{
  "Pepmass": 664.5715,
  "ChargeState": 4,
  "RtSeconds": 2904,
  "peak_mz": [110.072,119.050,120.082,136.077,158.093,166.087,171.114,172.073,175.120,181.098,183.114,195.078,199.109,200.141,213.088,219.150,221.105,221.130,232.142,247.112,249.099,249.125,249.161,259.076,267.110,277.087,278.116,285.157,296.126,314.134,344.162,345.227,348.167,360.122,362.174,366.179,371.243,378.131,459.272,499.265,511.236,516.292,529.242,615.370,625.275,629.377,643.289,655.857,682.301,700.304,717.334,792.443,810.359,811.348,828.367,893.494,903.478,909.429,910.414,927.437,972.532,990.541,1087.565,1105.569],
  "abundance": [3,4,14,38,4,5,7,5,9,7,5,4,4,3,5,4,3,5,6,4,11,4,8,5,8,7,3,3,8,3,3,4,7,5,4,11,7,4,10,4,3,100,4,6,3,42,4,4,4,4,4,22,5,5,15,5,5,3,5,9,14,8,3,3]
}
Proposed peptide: EHVYNGQVM(ox)ETFVDPTYIGNIGR (very high, 99%)
Modifications: oxidation on M9
Monoisotopic mass: 2654.2435 Da
Error: +5.0 ppm
Share of listed intensity explained: 86%
Backbone bonds with an ion: 17 of 22
Protein: Histone-lysine N-methyltransferase SETMAR (SETMAR, Q53H47)
Position in protein: 198-220
Organism: Homo sapiens
Stretches of unproven order: E1-H2, M9-V13
Identified fragments:
H immonium: 110.072
F immonium: 120.082
Y immonium: 136.077
y1-NH3: 158.093
internal IG: 171.114
internal NG: 172.073
y1: 175.120
internal PT-H2O: 181.098
internal PT: 199.109
internal DP: 213.088
internal TF-CO: 221.130
y2: 232.142
internal VM(ox): 247.112
b2-H2O: 249.099
internal TF: 249.125
internal M(ox)E-H2O: 259.076
b2: 267.110
internal M(ox)E: 277.087
internal YN: 278.116
internal GQV: 285.157
internal DPT-H2O: 296.126
internal DPT: 314.134
y3: 345.227
b3-H2O: 348.167
internal FVD: 362.174
b3: 366.179
y4: 459.272
y5-NH3: 499.265
b4-H2O: 511.236
y5: 516.292
b4: 529.242
b5-H2O: 625.275
y6: 629.377
b5: 643.289
b6-H2O: 682.301
b6: 700.304
y7: 792.443
b7-H2O: 810.359
b7-NH3: 811.348
b7: 828.367
y8: 893.494
b8-H2O: 909.429
b8-NH3: 910.414
b8: 927.437
y9-H2O: 972.532
y9: 990.541
y10-H2O: 1087.565
y10: 1105.569

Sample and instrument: This sample is of Homo sapiens origin. The peptides result from digestion with trypsin. Fragmentation type: HCD.